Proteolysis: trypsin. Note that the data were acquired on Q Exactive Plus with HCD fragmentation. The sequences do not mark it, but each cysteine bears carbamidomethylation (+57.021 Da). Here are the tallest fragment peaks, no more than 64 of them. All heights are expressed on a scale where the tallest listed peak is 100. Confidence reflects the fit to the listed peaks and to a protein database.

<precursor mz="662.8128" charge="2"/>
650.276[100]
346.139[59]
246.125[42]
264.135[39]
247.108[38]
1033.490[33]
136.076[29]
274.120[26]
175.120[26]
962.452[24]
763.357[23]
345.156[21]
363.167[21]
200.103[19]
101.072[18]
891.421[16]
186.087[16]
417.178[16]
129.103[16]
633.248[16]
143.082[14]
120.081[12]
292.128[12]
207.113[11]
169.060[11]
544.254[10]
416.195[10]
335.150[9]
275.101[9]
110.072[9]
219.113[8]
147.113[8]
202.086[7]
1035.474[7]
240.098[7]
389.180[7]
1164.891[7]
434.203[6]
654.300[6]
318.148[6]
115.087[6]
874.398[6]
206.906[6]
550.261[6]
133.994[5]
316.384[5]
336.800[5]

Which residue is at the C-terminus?
R = arginine.

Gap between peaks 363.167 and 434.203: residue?
The gap comes to 71.036. The residue that fits is alanine (A), residue mass 71.037.

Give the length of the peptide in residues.
The peptide is 11 residues long.

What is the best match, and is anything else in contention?
QYAAQLPSMCR (confidence 99%)

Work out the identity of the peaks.
m/z 101.07: a1
m/z 115.09: internal AA-CO
m/z 136.08: Imm-Y
m/z 143.08: internal AA
m/z 175.12: y1
m/z 200.10: internal AQ
m/z 264.14: a2
m/z 274.12: b2-H2O
m/z 275.10: b2-NH3
m/z 292.13: b2
m/z 335.15: y2
m/z 345.16: b3-H2O
m/z 346.14: b3-NH3
m/z 363.17: b3
m/z 416.20: b4-H2O
m/z 417.18: b4-NH3
m/z 434.20: b4
m/z 544.25: b5-H2O
m/z 633.25: y5-NH3
m/z 650.28: y5
m/z 654.30: precursor-NH3²⁺
m/z 763.36: y6
m/z 874.40: y7-NH3
m/z 891.42: y7
m/z 962.45: y8
m/z 1033.49: y9

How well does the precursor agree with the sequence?
The error is +3.5 ppm, given a calculated m/z of 662.8105.

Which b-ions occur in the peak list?
b2, b3 and b4.

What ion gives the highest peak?
The identity of the m/z 650.276 peak is y5: the last 5 residues (PSMCR), charge 1+.